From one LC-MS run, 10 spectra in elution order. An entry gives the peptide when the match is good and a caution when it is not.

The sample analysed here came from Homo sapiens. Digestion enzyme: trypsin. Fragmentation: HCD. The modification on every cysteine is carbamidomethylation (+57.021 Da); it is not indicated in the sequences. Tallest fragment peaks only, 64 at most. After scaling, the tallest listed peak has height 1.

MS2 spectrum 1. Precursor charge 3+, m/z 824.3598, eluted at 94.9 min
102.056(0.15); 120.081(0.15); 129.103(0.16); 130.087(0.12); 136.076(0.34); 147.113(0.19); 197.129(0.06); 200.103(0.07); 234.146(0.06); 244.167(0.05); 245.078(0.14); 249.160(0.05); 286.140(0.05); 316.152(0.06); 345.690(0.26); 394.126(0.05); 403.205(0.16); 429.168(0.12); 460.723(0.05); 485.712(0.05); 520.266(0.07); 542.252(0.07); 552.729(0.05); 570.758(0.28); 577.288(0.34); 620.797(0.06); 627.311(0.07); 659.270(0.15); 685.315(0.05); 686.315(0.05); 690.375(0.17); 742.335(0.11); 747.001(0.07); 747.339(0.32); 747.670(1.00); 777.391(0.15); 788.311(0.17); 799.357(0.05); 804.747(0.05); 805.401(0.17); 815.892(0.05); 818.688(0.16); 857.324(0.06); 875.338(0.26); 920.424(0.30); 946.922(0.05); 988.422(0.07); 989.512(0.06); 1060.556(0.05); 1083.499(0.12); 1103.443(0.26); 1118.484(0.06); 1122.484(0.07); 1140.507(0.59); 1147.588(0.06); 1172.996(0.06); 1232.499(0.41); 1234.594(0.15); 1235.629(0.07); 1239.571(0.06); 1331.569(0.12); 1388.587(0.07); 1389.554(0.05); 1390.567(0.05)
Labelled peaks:
  102.056 E immonium
  129.103 y1-H2O
  130.087 y1-NH3
  136.076 Y immonium
  147.113 y1
  245.078 int. ED
  286.140 int. EVG
  316.152 int. SLN(deam)
  345.690 y6²⁺
  394.126 int. YDD
  403.205 y7²⁺
  429.168 b7-H2O²⁺
  460.723 y8²⁺
  485.712 b8-H2O²⁺
  520.266 y4
  542.252 y9²⁺
  570.758 y10²⁺
  577.288 y5
  659.270 b5
  690.375 y6
  742.335 y13²⁺
  788.311 b6
  805.401 y7
  818.688 prec-NH3³⁺
  857.324 b7-H2O
  875.338 b7
  920.424 y8
  988.422 b8
  1083.499 y9
  1103.443 b9
  1122.484 y10-H2O
  1140.507 y10
  1232.499 b10
  1239.571 y11
  1331.569 b11
  1388.587 b12
Best match: REDEEESLN(deam)EVGYDDIGGCRK
How sure: 0.99
Modified residues: deamidation on N9 | Mass error: +0.9 ppm | Taxon: Homo sapiens

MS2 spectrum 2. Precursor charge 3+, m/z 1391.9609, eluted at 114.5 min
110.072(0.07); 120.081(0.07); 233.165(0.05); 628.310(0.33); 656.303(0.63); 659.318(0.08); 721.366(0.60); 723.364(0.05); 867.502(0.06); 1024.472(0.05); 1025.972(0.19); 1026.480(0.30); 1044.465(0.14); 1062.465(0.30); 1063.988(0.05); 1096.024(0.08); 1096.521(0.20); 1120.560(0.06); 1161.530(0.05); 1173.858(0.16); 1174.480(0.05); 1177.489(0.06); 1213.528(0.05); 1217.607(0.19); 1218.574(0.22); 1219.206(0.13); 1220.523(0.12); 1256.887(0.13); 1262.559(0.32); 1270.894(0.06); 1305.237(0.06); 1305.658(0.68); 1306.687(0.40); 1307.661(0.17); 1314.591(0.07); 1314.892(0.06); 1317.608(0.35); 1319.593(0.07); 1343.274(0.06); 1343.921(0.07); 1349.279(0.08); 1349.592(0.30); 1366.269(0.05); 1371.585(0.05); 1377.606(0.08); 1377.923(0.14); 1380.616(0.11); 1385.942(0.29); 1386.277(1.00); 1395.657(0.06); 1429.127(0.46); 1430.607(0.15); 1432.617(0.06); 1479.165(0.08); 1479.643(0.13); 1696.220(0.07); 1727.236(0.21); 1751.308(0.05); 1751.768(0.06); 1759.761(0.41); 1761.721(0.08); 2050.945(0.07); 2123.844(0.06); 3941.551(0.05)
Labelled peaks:
  110.072 H immonium
  120.081 F immonium
  233.165 a2
  628.310 a5
  656.303 b5
  659.318 y12²⁺
  721.366 y6
  1024.472 y9
  1025.972 b19²⁺
  1026.480 b19²⁺ isotope
  1062.465 y19²⁺
  1161.530 y10
  1305.237 y36³⁺
  1317.608 y12
  1385.942 prec-H2O³⁺
  1386.277 prec-NH3³⁺
  1429.127 b26²⁺
  1727.236 b32²⁺
  2050.945 b19
Best match: FLEEHPGGEEVLREQAGGDATENFEDVGHSTDAREMSK
How sure: 0.60
Runners-up: another sequence or form, probability 0.40

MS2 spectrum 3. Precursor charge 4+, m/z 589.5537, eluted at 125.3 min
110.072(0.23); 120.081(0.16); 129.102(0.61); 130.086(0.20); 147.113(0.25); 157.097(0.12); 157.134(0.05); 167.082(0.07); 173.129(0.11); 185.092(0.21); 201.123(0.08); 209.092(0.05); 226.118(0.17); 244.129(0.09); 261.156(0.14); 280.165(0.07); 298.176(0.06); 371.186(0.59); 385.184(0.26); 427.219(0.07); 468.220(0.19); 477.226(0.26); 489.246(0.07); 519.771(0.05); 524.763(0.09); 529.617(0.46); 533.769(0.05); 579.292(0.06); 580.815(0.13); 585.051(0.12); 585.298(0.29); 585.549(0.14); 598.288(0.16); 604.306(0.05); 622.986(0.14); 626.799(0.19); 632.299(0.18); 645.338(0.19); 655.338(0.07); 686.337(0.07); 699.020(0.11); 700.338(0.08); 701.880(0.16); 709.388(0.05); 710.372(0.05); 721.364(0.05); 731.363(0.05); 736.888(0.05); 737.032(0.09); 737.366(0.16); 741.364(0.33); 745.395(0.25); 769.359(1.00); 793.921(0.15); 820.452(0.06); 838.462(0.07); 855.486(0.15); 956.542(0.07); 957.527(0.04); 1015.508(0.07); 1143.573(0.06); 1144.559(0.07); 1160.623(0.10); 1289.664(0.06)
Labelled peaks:
  110.072 H immonium
  120.081 F immonium
  129.102 y1-H2O
  130.086 y1-NH3
  147.113 y1
  157.097 int. PS-CO
  157.134 a2
  167.082 int. PS-H2O
  173.129 int. SI-CO
  185.092 int. PS
  201.123 int. SI
  244.129 y2-NH3
  261.156 y2
  280.165 int. PSI-H2O
  298.176 int. PSI
  385.184 b6²⁺
  427.219 int. PSIE
  468.220 b8-H2O²⁺
  477.226 b8²⁺
  489.246 y4
  524.763 b9-H2O²⁺
  529.617 y14³⁺
  533.769 b9²⁺
  580.815 y10²⁺
  585.051 prec-H2O⁴⁺
  585.298 b15³⁺
  598.288 b10²⁺
  604.306 a5
  622.986 b16³⁺
  626.799 b11²⁺
  632.299 b5
  645.338 y11²⁺
  655.338 b17³⁺
  699.020 b18³⁺
  700.338 b12²⁺
  701.880 y12²⁺
  736.888 y13-NH3²⁺
  737.032 b19³⁺
  737.366 b19³⁺ isotope
  741.364 a6
  745.395 y13²⁺
  769.359 b6
  793.921 y14²⁺
  838.462 y7-NH3
  855.486 y7
  956.542 y8
  1160.623 y10
  1289.664 y11
Best match: ALRMCHPSIEGFTPRLPMNK
How sure: 0.99
Modified residues: only the fixed ones | Mass error: +2.0 ppm | Taxon: Homo sapiens

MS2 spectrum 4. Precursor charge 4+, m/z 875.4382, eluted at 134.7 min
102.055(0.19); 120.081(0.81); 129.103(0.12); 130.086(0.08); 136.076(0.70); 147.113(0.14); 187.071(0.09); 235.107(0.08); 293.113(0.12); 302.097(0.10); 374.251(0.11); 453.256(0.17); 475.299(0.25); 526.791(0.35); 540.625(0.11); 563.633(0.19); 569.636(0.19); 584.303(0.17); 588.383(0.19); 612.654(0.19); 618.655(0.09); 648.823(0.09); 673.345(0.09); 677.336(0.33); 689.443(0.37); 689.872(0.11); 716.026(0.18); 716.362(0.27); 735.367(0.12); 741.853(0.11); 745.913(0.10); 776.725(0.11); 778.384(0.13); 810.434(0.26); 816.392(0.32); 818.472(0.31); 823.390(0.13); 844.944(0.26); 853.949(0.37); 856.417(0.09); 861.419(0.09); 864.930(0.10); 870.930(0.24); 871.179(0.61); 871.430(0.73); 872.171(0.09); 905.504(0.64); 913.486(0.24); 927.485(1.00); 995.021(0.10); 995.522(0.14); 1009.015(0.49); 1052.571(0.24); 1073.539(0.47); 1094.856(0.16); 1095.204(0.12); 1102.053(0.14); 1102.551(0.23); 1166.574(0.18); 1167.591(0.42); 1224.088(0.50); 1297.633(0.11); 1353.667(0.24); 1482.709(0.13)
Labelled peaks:
  102.055 E immonium
  120.081 F immonium
  129.103 y1-H2O
  130.086 y1-NH3
  136.076 Y immonium
  147.113 y1
  187.071 int. EG
  235.107 int. SF
  293.113 int. YE
  302.097 int. GED
  374.251 y3
  453.256 y8²⁺
  475.299 y4
  526.791 y9²⁺
  540.625 b14³⁺
  569.636 b15³⁺
  584.303 y10²⁺
  588.383 y5
  618.655 b16³⁺
  648.823 y11²⁺
  677.336 y12²⁺
  716.026 b18³⁺
  716.362 b18³⁺ isotope
  741.853 y13²⁺
  745.913 b13²⁺
  810.434 b14²⁺
  816.392 b21³⁺
  818.472 y7
  823.390 y14²⁺
  844.944 b15-H2O²⁺
  853.949 b15²⁺
  870.930 prec-H2O⁴⁺
  871.179 prec-NH3⁴⁺
  871.430 prec-NH3⁴⁺ isotope
  905.504 y8
  927.485 b16²⁺
  1009.015 b17²⁺
  1052.571 y9
  1073.539 b18²⁺
  1102.053 b19²⁺
  1102.551 b19²⁺ isotope
  1166.574 b20²⁺
  1167.591 y10
  1224.088 b21²⁺
  1353.667 y12
  1482.709 y13
Best match: RALSSQHQARIEIESFYEGEDFSETLTRAK
How sure: 0.99
Modified residues: none | Mass error: +1.8 ppm | Taxon: Homo sapiens

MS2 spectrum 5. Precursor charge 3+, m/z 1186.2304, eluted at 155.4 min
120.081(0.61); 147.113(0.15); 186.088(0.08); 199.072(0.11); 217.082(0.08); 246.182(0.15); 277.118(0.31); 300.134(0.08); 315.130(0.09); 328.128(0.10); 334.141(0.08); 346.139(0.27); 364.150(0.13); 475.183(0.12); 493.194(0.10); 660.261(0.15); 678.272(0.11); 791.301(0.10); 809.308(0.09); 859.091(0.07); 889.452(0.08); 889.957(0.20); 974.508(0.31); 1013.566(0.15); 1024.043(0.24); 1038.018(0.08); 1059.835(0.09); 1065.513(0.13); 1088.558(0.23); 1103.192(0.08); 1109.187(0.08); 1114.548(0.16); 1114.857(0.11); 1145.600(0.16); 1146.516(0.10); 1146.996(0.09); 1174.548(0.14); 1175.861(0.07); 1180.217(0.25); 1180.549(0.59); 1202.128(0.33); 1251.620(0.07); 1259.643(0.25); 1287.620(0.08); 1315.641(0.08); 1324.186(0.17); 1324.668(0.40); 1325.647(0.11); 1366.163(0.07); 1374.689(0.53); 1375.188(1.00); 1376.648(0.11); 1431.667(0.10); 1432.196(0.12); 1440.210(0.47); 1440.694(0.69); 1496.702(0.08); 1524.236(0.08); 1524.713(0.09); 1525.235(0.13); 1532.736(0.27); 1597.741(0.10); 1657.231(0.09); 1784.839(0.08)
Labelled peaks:
  120.081 F immonium
  147.113 y1
  186.088 int. GQ
  199.072 b2-H2O
  217.082 b2
  246.182 y2
  277.118 int. FE
  315.130 int. EGQ
  334.141 int. FEG
  346.139 b3-H2O
  364.150 b3
  475.183 b4-H2O
  493.194 b4
  660.261 b6-H2O
  678.272 b6
  791.301 b7-H2O
  809.308 b7
  889.452 y15²⁺
  974.508 y17²⁺
  1024.043 y18²⁺
  1088.558 y19²⁺
  1180.217 prec-H2O³⁺
  1180.549 prec-NH3³⁺
  1202.128 y21²⁺
  1259.643 y22²⁺
  1315.641 y23-NH3²⁺
  1366.163 y24-NH3²⁺
  1374.689 y24²⁺
  1375.188 y24²⁺ isotope
  1440.210 y25²⁺
  1524.236 y27-NH3²⁺
  1532.736 y27²⁺
Best match: ESFEGQMTEDNIEVGICNEAGFRRLTPTEVK
How sure: 0.90
Modified residues: only the fixed ones | Mass error: +2.4 ppm | Taxon: Homo sapiens

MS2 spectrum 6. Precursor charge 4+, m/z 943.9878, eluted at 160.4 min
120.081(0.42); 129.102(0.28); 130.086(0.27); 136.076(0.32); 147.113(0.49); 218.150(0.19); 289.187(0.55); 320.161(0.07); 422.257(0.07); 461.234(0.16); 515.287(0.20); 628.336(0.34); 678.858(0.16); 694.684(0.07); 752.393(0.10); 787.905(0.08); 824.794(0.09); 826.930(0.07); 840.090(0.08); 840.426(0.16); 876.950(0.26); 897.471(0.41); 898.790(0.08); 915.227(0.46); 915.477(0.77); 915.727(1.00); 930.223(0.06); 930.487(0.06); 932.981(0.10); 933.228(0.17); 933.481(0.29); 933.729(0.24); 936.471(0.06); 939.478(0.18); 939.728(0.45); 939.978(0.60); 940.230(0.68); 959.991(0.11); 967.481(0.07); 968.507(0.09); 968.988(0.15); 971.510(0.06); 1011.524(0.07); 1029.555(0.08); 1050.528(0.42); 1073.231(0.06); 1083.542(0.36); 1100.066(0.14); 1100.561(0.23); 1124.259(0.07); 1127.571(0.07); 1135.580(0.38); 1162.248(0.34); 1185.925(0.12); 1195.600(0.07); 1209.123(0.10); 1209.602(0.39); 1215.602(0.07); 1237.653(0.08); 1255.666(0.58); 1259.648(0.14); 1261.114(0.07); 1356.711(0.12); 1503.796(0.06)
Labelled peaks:
  120.081 F immonium
  129.102 y1-H2O
  130.086 y1-NH3
  136.076 Y immonium
  147.113 y1
  218.150 y2
  289.187 y3
  320.161 int. AFT
  422.257 y8²⁺
  461.234 y5
  515.287 y10²⁺
  628.336 y12²⁺
  678.858 y13²⁺
  752.393 y14²⁺
  787.905 y15²⁺
  840.090 b23³⁺
  840.426 b23³⁺ isotope
  876.950 b16²⁺
  897.471 y25³⁺
  915.227 y34⁴⁺
  915.477 b25³⁺
  939.478 prec-H2O⁴⁺
  939.728 prec-NH3⁴⁺
  939.978 prec-NH3⁴⁺ isotope
  940.230 prec-NH3⁴⁺ 2nd isotope
  959.991 b18-H2O²⁺
  968.507 b9
  968.988 b18²⁺
  1029.555 y10
  1050.528 b19²⁺
  1083.542 b10
  1100.066 b20²⁺
  1100.561 b20²⁺ isotope
  1135.580 b21²⁺
  1162.248 b32³⁺
  1185.925 b33³⁺
  1209.123 b22²⁺
  1209.602 b34³⁺
  1237.653 y12-H2O
  1255.666 y12
  1259.648 b23²⁺
  1356.711 y13
  1503.796 y14
Best match: N(deam)GRVEIIANDQGNRITPSYVAFTPEGERLIGDAAK
How sure: 0.55
Runners-up: NGRVEIIAN(deam)DQGNRITPSYVAFTPEGERLIGDAAK, probability 0.35
Too few site-determining ions to place the modification firmly.
Taxon: Homo sapiens

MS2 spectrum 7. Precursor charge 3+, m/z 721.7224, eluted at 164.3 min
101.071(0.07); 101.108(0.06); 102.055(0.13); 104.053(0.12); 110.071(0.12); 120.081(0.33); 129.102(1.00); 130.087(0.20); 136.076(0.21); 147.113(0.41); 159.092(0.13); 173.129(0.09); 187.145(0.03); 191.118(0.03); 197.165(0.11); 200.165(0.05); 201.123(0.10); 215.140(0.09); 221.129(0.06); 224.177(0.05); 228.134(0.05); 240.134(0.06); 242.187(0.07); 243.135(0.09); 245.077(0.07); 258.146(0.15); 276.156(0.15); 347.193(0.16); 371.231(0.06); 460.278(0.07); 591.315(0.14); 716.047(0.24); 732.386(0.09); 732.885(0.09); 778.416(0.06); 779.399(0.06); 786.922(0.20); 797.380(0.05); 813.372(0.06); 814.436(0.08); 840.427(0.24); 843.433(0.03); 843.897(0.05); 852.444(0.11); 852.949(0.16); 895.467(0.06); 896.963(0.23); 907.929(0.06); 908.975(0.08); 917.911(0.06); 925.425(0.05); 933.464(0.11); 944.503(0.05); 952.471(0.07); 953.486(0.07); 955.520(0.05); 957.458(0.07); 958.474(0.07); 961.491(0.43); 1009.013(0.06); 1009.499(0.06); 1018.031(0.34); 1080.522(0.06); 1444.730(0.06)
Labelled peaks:
  101.108 a1
  102.055 E immonium
  104.053 M immonium
  120.081 F immonium
  129.102 y1-H2O
  130.087 y1-NH3
  147.113 y1
  173.129 int. LS-CO
  201.123 int. LS
  215.140 int. LE-CO
  224.177 b2-H2O
  228.134 int. GGL
  242.187 b2
  243.135 int. LE
  258.146 y2-H2O
  276.156 y2
  347.193 y3
  371.231 b3
  460.278 y4
  591.315 y5
  716.047 prec-NH3³⁺
  732.386 y13²⁺
  732.885 y13²⁺ isotope
  778.416 b14-NH3²⁺
  786.922 b14²⁺
  814.436 b7
  840.427 y15²⁺
  843.433 b15-H2O²⁺
  852.444 b15²⁺
  852.949 b15²⁺ isotope
  896.963 y16²⁺
  908.975 b16²⁺
  933.464 y9
  944.503 b17²⁺
  952.471 y17-H2O²⁺
  961.491 y17²⁺
  1009.013 b18²⁺
  1018.031 y18²⁺
  1080.522 y10
Best match: KLELSENRIFGGLDMLAEK
How sure: 0.99
Modified residues: none | Mass error: +2.2 ppm | Taxon: Homo sapiens

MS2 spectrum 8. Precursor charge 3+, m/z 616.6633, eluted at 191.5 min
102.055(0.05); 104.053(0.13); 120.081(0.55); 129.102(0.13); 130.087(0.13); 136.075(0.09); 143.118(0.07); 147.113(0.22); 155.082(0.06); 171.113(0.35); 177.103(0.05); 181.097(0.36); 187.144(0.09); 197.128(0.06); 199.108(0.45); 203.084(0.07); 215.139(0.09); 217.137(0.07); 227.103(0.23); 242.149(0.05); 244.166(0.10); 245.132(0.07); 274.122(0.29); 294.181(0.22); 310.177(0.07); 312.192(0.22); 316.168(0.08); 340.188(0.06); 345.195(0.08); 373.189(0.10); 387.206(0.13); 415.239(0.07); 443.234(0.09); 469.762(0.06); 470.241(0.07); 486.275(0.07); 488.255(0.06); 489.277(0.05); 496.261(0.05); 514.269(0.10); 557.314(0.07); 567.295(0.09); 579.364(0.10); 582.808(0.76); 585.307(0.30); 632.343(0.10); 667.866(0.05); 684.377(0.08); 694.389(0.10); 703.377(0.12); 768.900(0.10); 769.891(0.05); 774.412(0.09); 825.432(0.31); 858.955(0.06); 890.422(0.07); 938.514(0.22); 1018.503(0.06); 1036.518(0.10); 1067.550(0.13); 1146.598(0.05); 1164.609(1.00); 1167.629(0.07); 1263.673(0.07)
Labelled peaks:
  102.055 E immonium
  104.053 M immonium
  129.102 y1-H2O
  130.087 y1-NH3
  136.075 Y immonium
  147.113 y1
  171.113 a2
  181.097 b2-H2O
  187.144 int. TL-CO
  197.128 int. VP
  199.108 b2
  203.084 int. MA
  215.139 int. TL
  217.137 int. LM-CO
  227.103 int. PE
  242.149 int. AAV
  245.132 int. LM
  274.122 int. MAA
  294.181 b3-H2O
  310.177 y2
  312.192 b3
  316.168 int. LMA
  340.188 int. PEI
  373.189 int. MAAV
  387.206 int. LMAA
  415.239 a4
  443.234 b4
  469.762 y7²⁺
  486.275 a5
  496.261 b5-H2O
  514.269 b5
  557.314 a6
  567.295 b6-H2O
  579.364 y4
  582.808 y9²⁺
  585.307 b6
  632.343 y10²⁺
  667.866 y11²⁺
  684.377 b7
  694.389 y5
  703.377 y12²⁺
  768.900 y13²⁺
  825.432 y6
  938.514 y7
  1067.550 y8
  1146.598 y9-H2O
  1164.609 y9
  1263.673 y10
Best match: PTLMAAVPEIMDRIYK
How sure: 0.99
Modified residues: none | Mass error: -0.2 ppm

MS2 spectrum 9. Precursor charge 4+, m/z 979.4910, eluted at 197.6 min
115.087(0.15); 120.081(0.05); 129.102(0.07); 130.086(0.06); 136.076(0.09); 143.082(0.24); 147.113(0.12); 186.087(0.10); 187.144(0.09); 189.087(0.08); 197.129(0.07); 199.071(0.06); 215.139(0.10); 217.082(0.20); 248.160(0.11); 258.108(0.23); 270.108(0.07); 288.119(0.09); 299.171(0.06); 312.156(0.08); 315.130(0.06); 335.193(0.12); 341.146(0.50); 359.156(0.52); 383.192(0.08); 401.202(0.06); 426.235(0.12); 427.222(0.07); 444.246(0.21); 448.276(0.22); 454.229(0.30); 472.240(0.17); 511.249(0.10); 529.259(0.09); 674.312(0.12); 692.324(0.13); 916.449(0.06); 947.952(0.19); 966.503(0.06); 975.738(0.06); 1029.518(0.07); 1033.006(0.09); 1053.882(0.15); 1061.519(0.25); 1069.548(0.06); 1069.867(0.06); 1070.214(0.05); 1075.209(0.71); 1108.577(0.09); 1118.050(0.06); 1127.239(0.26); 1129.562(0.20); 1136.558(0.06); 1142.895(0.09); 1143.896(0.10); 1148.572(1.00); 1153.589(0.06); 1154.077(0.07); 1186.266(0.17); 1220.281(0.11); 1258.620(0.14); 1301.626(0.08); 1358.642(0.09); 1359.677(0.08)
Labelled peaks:
  115.087 a2
  129.102 y1-H2O
  130.086 y1-NH3
  136.076 Y immonium
  143.082 b2
  147.113 y1
  187.144 int. TI-CO
  189.087 int. ST
  197.129 int. PV
  199.071 int. DT-H2O
  215.139 int. TI
  217.082 int. DT
  248.160 y2
  258.108 b3
  270.108 int. ADT-H2O
  288.119 int. ADT
  299.171 int. ALGG
  335.193 y3
  341.146 b4-H2O
  359.156 b4
  401.202 int. ADTI
  444.246 a5
  448.276 y4
  454.229 b5-H2O
  472.240 b5
  511.249 b6-H2O
  529.259 b6
  674.312 b7-H2O
  692.324 b7
  947.952 y17²⁺
  1029.518 y20-CH4SO²⁺
  1033.006 y19²⁺
  1061.519 y20²⁺
  1075.209 y30³⁺
  1118.050 y21²⁺
  1129.562 y31³⁺
  1148.572 y32³⁺
  1186.266 y33³⁺
Best match: AADTIGYPVMIRSAYALGGLGSGICPNRETLM(ox)DLSTK
How sure: 0.90
Modified residues: oxidation on M32 | Mass error: -0.7 ppm | Taxon: Homo sapiens

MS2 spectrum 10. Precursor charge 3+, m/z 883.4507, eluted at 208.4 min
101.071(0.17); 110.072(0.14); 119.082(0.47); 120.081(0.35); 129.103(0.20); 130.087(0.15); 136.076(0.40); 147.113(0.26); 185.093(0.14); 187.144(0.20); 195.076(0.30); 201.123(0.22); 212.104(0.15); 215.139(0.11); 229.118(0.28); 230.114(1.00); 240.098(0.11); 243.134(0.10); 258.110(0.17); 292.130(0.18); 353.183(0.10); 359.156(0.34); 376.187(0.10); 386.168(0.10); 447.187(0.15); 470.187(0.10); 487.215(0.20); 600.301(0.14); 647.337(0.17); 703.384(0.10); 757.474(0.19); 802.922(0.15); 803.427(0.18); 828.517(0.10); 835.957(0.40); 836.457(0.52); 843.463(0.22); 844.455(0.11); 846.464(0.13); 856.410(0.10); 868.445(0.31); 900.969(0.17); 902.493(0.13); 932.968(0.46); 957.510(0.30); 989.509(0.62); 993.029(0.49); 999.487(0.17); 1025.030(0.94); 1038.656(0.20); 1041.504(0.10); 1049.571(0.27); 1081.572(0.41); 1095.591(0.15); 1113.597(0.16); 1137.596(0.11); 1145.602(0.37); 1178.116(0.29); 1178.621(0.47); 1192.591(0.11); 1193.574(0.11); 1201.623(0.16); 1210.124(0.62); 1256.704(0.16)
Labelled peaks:
  101.071 Q immonium
  212.104 b2-H2O
  230.114 b2
  359.156 b3
  386.168 int. QEQ
  470.187 b4-NH3
  487.215 b4
  600.301 b5
  802.922 y14²⁺
  803.427 y14²⁺ isotope
  868.445 y15²⁺
  900.969 y16-CH4SO²⁺
  932.968 y16²⁺
  957.510 y17-CH4SO²⁺
  989.509 y17²⁺
  993.029 y18-CH4SO²⁺
  1025.030 y18²⁺
  1049.571 y19-CH4SO²⁺
  1081.572 y19²⁺
  1113.597 y20-CH4SO²⁺
  1145.602 y20²⁺
  1178.116 y21-CH4SO²⁺
  1178.621 y21-CH4SO²⁺ isotope
  1210.124 y21²⁺
Best match: TQEQLALEMAELTARISQLEM(ox)AR
How sure: 0.85
Runners-up: another sequence or form, probability 0.15
Modified residues: oxidation on M21 | Mass error: -0.3 ppm | Taxon: Homo sapiens